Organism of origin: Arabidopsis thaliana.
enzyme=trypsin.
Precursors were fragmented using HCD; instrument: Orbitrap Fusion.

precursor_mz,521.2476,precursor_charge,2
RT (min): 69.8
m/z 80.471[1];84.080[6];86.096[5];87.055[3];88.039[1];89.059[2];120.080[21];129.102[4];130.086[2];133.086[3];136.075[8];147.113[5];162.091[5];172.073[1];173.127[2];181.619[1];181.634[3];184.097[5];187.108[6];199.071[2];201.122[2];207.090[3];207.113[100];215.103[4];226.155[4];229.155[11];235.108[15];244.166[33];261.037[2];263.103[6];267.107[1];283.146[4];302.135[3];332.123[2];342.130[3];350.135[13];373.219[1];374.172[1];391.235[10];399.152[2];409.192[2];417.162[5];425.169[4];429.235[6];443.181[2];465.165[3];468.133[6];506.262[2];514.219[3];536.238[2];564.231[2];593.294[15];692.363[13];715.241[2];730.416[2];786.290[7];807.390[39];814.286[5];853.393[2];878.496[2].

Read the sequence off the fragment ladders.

The 2+ precursor at m/z 521.2476 corresponds to a neutral mass of 1040.481 Da.

y fragments, read from the C-terminus, starting with one water and one proton (19.018):
y1 147.113: +128.095 = K
y2 244.166: +97.053 = P
y3 391.235: +147.069 = F
y4 506.262: +115.027 = D
y5 593.294: +87.032 = S
y6 692.363: +99.069 = V
y7 807.390: +115.027 = D
What remains between the final y ion and the whole peptide (MH+)? 234.10 = a gap, perhaps A + Y, or F + S, or H + P

The b-ion series, read from the N-terminus, with a start of 1.007 (one proton):
b2 235.108: +234.101 = a gap, perhaps A + Y, or F + S, or H + P
b3 350.135: +115.027 = D
b5 536.238: +186.103 = a gap, perhaps S + V

Partial sequence: <gap 234.101>DVSDFPK.

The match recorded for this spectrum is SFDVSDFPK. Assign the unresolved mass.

- SF: calculated 234.100, observed 234.101
Its calculated mass is 1040.481 Da, and the precursor gives 1040.481.

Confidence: 99%
Assigned peaks:
84.08  immonium K-NH3
88.04  immonium D
120.08  immonium F
129.10  y1-H2O
130.09  y1-NH3
147.11  y1
187.11  int(VS)
207.11  a2
215.10  int(DV)
226.16  y2-H2O
235.11  b2
244.17  y2
263.10  int(FD)
302.14  int(DVS)
332.12  b3-H2O
350.14  b3
391.24  y3
417.16  int(DVSD)
506.26  y4
536.24  b5
593.29  y5
692.36  y6
807.39  y7